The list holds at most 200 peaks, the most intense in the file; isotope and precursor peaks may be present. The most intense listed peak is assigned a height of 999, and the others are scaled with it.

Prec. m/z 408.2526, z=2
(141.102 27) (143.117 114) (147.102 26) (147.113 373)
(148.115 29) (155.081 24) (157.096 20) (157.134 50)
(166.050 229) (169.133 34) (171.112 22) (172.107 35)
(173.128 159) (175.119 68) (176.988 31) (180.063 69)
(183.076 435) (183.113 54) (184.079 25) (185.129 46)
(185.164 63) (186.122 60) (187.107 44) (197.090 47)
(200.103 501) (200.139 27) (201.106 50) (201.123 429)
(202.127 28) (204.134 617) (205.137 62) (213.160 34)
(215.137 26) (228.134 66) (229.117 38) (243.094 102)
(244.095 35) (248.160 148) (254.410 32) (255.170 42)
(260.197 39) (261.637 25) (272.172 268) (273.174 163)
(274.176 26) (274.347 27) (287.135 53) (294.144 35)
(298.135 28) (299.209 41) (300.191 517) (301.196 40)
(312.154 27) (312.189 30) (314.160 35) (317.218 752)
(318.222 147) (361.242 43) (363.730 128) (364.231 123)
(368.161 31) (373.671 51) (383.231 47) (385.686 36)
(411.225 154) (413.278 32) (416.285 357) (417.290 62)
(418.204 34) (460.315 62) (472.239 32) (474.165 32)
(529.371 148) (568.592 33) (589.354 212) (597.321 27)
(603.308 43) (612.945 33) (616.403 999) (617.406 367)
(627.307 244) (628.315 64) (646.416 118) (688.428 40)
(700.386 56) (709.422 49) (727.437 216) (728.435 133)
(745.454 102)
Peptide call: AQSLVLGK [firm, 99%]
Chemical formula: C36H66N10O11
Intensity explained: 67%
Backbone bonds with an ion: 6 of 7
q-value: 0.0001
Species: Bdellovibrio bacteriovorus
Observed mass: 814.491 Da
Assignments: y_1 (147.113), y_2 (204.134), y_3 (317.218), y_4 (416.285), y_5 (529.371), y_6 (616.403), b_2 (200.103), b_3 (287.135), y_2-H2O (186.122), y_2-NH3 (187.107), y_3-H2O (299.209), y_3-NH3 (300.191), y_7-NH3 (727.437), y_7-H2O(2+) (363.730), b_2-NH3 (183.076), a_2 (172.107), int(LG-CO) (143.117), int(LG) (171.112), int(SL-CO) (173.128), int(SL-H2O) (183.113), int(LV-CO) (185.164), int(SL) (201.123), int(LV) (213.160), int(SLVL) (413.278), y_1 iso1 (148.115), b_2-NH3 iso1 (184.079), b_2 iso1 (201.106), int(SL) iso1 (202.127), y_2 iso1 (205.137), y_3-NH3 iso1 (301.196), y_3 iso1 (318.222), y_4 iso1 (417.290), y_6 iso1 (617.406), y_7-NH3 iso1 (728.435)

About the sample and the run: Whole cell extracts or sucrose-gradient fractions digested with LysC/trypsin (iST PreOmics kit); nano-LC C18 with DMSO/formic acid gradients; data-dependent positive mode on Q Exactive (HCD) or LTQ Orbitrap Velos (CID); MaxQuant label-free quantification. Sample details: organism: Bdellovibrio bacteriovorus; material: cells; extract: whole cell extract; method: Q Exactive, HCD, 120 min gradient. Digestion: trypsin. Fragmentation was carried out by HCD.